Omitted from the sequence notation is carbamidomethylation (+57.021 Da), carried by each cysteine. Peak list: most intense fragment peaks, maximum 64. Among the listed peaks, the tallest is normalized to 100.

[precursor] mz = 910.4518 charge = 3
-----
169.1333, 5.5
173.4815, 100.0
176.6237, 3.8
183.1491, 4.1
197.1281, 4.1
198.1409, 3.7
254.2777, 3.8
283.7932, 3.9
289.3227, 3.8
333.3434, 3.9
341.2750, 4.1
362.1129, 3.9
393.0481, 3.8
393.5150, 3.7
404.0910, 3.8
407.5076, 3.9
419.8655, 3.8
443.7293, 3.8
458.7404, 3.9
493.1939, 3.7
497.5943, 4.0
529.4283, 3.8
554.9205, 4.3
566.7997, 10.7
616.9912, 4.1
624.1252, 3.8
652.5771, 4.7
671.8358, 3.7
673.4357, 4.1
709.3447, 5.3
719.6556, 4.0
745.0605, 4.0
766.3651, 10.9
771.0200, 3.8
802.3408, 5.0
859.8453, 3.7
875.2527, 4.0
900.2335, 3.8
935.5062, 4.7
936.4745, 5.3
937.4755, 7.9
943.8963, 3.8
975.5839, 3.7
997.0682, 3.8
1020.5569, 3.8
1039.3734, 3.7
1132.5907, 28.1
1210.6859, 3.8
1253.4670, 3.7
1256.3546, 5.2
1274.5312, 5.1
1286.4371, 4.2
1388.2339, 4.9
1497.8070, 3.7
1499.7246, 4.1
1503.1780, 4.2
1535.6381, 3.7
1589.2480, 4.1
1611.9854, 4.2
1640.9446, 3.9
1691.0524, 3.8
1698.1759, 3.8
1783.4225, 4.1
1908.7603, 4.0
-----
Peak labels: 709.3447 y6, 766.3651 y7, 936.4745 y9, 1132.5907 y11, 566.7997 y11^2, 802.3408 b8, 1274.5312 b14
Assignment: NGDADVMVAGGSEAPIIPVGLGGFVACR
Estimated probability: 0.60
Runners-up: another sequence or form (prob. 0.40)
Precursor neutral mass: 2728.334 Da

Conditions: This sample is of Chlamydomonas reinhardtii origin. Recorded for this sample: material: soluble secretome of mating gametes; extract: SDS-PAGE gel slice, tryptic digest. Proteins were digested with trypsin. Fragmentation by HCD; spectra measured on Orbitrap Fusion.